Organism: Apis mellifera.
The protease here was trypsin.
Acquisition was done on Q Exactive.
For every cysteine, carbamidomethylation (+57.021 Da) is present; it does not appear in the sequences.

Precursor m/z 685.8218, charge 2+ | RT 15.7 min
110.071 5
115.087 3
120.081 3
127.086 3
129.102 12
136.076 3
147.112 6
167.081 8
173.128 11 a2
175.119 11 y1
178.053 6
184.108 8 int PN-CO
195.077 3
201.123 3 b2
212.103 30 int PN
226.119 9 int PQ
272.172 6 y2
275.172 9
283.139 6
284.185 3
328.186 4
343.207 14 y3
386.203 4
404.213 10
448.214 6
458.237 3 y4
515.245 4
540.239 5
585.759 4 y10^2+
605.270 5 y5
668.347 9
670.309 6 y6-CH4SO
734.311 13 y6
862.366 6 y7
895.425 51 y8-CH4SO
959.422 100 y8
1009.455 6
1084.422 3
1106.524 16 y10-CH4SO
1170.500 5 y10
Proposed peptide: SLPNPQEM(ox)DAPR
Conf.: near certain
PTMs: oxidation on M8; Calculated mass: 1369.6296 Da; Mass error: -0.4 ppm; Intensity explained: 71%; Bond coverage: 9 of 11; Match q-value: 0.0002; Protein match: Uncharacterized protein LOC551516 (551516, A0A7M7R7N4); Position in protein: 55-66; Measured neutral mass: 1369.629 Da; Order not shown by the fragments: S1-L2, P3-N4